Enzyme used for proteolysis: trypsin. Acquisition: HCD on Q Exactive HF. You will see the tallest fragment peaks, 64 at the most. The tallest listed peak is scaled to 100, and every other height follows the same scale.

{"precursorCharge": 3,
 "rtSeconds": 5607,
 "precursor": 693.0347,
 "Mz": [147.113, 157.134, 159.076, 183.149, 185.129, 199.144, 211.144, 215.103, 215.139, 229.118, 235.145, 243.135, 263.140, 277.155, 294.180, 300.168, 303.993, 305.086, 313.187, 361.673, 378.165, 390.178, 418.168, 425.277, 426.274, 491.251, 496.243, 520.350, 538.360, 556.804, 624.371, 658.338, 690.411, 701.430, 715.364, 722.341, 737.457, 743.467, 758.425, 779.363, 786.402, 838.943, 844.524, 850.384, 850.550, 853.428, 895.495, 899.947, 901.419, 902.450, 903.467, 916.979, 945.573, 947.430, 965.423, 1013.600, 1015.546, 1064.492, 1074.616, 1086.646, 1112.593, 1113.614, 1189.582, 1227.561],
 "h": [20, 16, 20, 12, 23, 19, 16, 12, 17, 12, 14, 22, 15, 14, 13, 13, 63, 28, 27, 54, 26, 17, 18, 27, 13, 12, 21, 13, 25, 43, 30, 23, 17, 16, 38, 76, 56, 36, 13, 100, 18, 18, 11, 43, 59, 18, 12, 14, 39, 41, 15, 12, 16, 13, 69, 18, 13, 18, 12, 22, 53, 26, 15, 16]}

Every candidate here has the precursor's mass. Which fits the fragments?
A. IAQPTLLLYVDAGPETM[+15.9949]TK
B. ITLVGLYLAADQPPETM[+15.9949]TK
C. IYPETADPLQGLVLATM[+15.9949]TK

IAQPTLLLYVDAGPETM[+15.9949]TK, candidate A.

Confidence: 0.99
Fragment annotation: y1 147.11; a2 157.13; b2 185.13; internal VD 215.10; internal TL 215.14; internal YV-CO 235.15; internal YV 263.14; internal LY 277.16; b3 313.19; y6^2+ 361.67; y3-NH3 378.17; y7^2+ 390.18; internal PTLL 425.28; internal LYVD 491.25; y4 496.24; internal PTLLL 538.36; b6 624.37; y6-CH4SO 658.34; y7-CH4SO 715.36; y6 722.34; b7 737.46; y7 779.36; y8-CH4SO 786.40; b8 850.55; y9 965.42; b9 1013.60; y10 1064.49; y11 1227.56
Looks chimeric with: VVIETGAVPIFIK (2+, m/z 693.42): b2 199.14; y4 520.35; y8 844.52; y9 945.57; y10 1074.62